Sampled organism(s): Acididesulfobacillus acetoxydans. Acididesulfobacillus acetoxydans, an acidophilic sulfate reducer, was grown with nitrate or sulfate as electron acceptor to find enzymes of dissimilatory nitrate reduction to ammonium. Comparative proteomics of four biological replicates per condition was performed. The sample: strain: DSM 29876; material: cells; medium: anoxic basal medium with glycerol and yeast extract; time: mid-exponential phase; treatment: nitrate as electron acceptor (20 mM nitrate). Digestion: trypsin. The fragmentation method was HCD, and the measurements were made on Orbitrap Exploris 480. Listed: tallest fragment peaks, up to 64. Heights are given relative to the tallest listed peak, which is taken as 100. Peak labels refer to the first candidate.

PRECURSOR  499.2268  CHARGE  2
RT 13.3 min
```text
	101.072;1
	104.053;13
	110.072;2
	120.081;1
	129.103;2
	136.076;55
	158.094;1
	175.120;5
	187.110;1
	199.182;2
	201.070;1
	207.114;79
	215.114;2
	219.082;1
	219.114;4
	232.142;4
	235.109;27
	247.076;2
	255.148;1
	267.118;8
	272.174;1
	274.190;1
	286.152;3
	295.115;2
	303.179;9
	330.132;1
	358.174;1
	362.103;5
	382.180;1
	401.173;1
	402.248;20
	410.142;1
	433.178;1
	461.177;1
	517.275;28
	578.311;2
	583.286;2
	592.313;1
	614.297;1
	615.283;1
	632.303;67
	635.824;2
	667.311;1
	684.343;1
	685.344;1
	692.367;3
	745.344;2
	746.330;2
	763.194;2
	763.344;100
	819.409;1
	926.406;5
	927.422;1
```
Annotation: 175.12 = y_1 +R, 232.14 = y_2 +G, 303.18 = y_3 +A, 402.25 = y_4 +V, 517.28 = y_5 +D, 632.30 = y_6 +D, 763.34 = y_7 +M, 382.18 = y_7(2+), 926.41 = y_8 +Y, 235.11 = b_2 +AY, 158.09 = y_1-17, 215.11 = y_2-17, 286.15 = y_3-17, 614.30 = y_6-18, 207.11 = a_2, 219.08 = internal MD-28, 247.08 = internal MD, 267.12 = internal YM-28, 295.12 = internal YM, 330.13 = internal DDV, 362.10 = internal MDD, 410.14 = internal YMD, 104.05 = imm. M, 136.08 = imm. Y
Shortlist:
1. AYMDDVAGR 99%
Modifications: none
Precursor error: +5.6 ppm
Share of listed intensity explained: 91%
Bond coverage: 8 of 8
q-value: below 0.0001
Species: Acididesulfobacillus acetoxydans